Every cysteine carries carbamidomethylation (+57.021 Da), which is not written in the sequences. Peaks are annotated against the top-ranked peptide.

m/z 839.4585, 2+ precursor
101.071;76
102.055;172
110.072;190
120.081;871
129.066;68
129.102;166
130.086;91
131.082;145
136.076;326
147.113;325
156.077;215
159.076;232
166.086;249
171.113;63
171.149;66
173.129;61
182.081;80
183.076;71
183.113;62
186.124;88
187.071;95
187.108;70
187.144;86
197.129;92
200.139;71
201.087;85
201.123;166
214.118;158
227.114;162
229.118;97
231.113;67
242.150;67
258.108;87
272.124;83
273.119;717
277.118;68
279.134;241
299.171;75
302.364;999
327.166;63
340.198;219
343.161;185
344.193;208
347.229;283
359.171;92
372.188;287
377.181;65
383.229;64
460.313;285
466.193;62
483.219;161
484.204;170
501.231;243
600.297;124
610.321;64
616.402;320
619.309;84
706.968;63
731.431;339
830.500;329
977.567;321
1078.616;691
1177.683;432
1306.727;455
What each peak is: y1 at 147.113, y3 at 347.229, y4 at 460.313, y6 at 616.402, y7 at 731.431, y8 at 830.500, y9 at 977.567, y10 at 1078.616, y11 at 1177.683, y12 at 1306.727, b2 at 159.076, b3 at 273.119, b4 at 372.188, b5 at 501.231, b6 at 600.297, y1-H2O at 129.102, y1-NH3 at 130.086, b5-H2O at 483.219, b5-NH3 at 484.204, a2 at 131.082, a4 at 344.193, int(VT-CO) at 173.129, int(VT-H2O) at 183.113, int(NV-CO) at 186.124, int(VT) at 201.123, int(NV) at 214.118, int(VE) at 229.118, int(VDG) at 272.124, int(NVE) at 343.161, imm E at 102.055, imm F at 120.081
ID: SANVEVTFVDGVITVK
Conf.: high
Formula: C75H124N18O25
Matched intensity: 65%
Cleavages seen: 12 of 15
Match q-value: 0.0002
Source protein: Large ribosomal subunit protein uL6 (rplF, Q5ZYM8)
Taxon: Legionella pneumophila

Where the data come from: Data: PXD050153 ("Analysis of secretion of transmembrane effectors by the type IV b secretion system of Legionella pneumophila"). Species of origin: Legionella pneumophila. Digestion was done with trypsin. Fragmentation was carried out by HCD, with Q Exactive as the instrument.